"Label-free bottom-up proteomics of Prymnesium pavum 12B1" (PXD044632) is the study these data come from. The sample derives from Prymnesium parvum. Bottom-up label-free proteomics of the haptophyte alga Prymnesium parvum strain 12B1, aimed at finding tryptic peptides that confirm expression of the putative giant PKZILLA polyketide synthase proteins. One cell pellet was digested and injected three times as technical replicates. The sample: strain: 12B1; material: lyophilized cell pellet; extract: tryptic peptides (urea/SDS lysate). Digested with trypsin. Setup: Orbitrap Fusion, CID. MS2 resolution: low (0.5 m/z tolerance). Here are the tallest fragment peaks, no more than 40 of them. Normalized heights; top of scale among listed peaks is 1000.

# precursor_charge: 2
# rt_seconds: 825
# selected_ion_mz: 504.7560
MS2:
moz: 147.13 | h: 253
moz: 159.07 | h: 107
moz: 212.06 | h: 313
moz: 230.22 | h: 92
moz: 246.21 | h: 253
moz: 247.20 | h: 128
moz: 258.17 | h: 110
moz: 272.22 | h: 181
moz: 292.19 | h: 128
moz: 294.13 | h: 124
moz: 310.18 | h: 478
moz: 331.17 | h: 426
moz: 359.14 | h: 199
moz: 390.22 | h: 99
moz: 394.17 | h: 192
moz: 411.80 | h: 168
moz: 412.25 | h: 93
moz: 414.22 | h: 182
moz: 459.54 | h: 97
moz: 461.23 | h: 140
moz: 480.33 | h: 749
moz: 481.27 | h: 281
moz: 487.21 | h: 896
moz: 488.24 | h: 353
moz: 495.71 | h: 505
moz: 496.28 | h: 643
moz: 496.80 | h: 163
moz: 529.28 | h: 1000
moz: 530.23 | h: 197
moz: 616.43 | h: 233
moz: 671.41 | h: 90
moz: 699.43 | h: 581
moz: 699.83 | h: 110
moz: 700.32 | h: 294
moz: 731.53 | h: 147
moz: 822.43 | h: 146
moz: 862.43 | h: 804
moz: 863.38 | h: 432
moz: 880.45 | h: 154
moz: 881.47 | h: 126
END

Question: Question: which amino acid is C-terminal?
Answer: It is lysine (K).

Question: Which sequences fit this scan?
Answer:
1. RQEDGLYK 98%

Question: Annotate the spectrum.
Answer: 529.28: b4, 862.43: b7, 480.33: y4, 699.43: b6, 495.71: precursor-H2O 2+, 310.18: y2, 863.38: b7 M+1, 481.27: y4 M+1, 147.13: y1, 530.23: b4 M+1, 414.22: b3, 292.19: y2-H2O, 671.41: a6

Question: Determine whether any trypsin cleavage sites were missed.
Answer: Missed sites: 1, after R1.